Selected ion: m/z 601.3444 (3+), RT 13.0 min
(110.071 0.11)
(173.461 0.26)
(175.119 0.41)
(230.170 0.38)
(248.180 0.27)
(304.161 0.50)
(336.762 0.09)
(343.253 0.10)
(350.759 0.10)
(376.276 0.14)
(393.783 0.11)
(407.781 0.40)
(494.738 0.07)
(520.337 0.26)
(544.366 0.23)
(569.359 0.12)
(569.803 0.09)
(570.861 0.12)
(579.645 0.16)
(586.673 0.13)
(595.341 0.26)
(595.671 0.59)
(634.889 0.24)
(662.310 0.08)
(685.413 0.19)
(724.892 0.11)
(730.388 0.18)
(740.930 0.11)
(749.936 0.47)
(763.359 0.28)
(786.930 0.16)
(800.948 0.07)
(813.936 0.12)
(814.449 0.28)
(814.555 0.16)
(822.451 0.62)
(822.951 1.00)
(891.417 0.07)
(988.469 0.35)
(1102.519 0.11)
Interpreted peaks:
* 595.671 = precursor-NH3 3+
* 304.161 = y2
* 749.936 = b9 2+
* 175.119 = y1
* 407.781 = b3 2+
* 230.170 = cleaved tag
* 988.469 = y8
* 763.359 = y6
* 814.449 = b10 2+
* 520.337 = b5 2+
* 595.341 = precursor-H2O 3+
* 634.889 = b7 2+
* 685.413 = b8 2+
* 730.388 = y10 2+
* 814.555 = b3
* 569.359 = internal K(tmt)NP
* 570.861 = b6 2+
* 740.930 = b9-H2O 2+
* 1102.519 = y9
* 350.759 = b2 2+
* 343.253 = b1
* 662.310 = y5
* 891.417 = y7
* 494.738 = y8 2+
Matches:
- (tmt)-LK(tmt)NPQTQTEER (confidence 99%)
Modified residues: a TMT 6/10/11-plex tag on the N-terminus and a TMT 6/10/11-plex tag on K2 | Chemical formula: C71[13C]8H134N20[15N]2O25 | Matched intensity: 62% | Cleavages seen: 10 of 10 | Source protein: E3 ubiquitin-protein ligase RNF213 (RNF213, Q63HN8) | Protein positions: 5141-5151 | Protein's organism: Homo sapiens | Observed mass: 1801.011 Da | Order not shown by the fragments: none

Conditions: Sample organism: Homo sapiens. The sample: material: sperm from semen; clinical group: normal. Digest: trypsin. Fragmentation by HCD; spectra measured on Orbitrap Fusion.